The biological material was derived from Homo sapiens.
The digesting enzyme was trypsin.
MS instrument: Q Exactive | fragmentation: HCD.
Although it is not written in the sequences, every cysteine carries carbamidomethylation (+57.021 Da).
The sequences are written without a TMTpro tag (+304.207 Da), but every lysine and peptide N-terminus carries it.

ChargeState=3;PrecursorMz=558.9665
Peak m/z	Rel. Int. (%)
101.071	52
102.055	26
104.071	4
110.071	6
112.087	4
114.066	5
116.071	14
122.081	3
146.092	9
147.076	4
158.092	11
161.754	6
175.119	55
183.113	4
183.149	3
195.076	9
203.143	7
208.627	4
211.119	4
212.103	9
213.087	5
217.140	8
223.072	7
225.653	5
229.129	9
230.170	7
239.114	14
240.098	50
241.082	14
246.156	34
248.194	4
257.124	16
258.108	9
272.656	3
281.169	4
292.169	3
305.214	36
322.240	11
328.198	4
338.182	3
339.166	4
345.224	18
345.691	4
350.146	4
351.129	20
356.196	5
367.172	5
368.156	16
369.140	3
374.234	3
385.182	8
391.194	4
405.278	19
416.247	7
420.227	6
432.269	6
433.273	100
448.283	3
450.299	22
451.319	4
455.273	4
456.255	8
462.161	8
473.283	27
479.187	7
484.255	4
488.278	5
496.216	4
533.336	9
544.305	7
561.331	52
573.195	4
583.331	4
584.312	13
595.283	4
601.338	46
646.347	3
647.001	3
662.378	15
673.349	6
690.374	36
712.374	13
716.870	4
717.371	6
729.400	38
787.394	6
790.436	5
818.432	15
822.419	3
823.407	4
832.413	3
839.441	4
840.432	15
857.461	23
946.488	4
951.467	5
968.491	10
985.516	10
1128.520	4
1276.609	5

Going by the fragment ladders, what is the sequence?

Since the precursor at m/z 558.9665 has charge 3+, its neutral mass is 1673.878 Da.

From the C-terminus, the y series, with water plus one proton (19.018) as its origin:
y1 175.119: +156.101 = R
y2 246.156: +71.037 = A
y3 345.224: +99.068 = V
y4 473.283: +128.059 = Q
y5 601.338: +128.055 = Q
y6 729.400: +128.062 = Q
y7 857.461: +128.061 = Q
y8 985.516: +128.055 = Q
From the end of the y ladder to the whole peptide (MH+): 689.37 = an unresolved gap

From a start of one proton (1.007), the b ions read from the N-terminal end:
b1 433.273: +432.266 = Q with the terminal +304.21
b2 561.331: +128.058 = Q
b3 690.374: +129.043 = E
b4 818.432: +128.058 = Q
b5 946.488: +128.056 = Q

The match is QQEQQQQQVAR (calculated mass 1673.877 Da).

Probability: 99%
Assigned peaks: 101.071 [Imm-Q]; 102.055 [Imm-E]; 112.087 [Imm-R-NH3]; 158.092 [y1-NH3]; 175.119 [y1]; 229.129 [y2-NH3]; 240.098 [int QE-H2O]; 246.156 [y2]; 257.124 [int QQ]; 258.108 [int QE]; 305.214 [whole tag]; 328.198 [y3-NH3]; 345.224 [y3]; 385.182 [int QQQ]; 405.278 [a1]; 433.273 [b1]; 455.273 [y4-H2O]; 456.255 [y4-NH3]; 473.283 [y4]; 484.255 [int QQQV]; 533.336 [a2]; 544.305 [b2-NH3]; 561.331 [b2]; 584.312 [y5-NH3]; 601.338 [y5]; 662.378 [a3]; 673.349 [b3-NH3]; 690.374 [b3]; 712.374 [y6-NH3]; 729.400 [y6]; 790.436 [a4]; 818.432 [b4]; 840.432 [y7-NH3]; 857.461 [y7]; 946.488 [b5]; 968.491 [y8-NH3]; 985.516 [y8]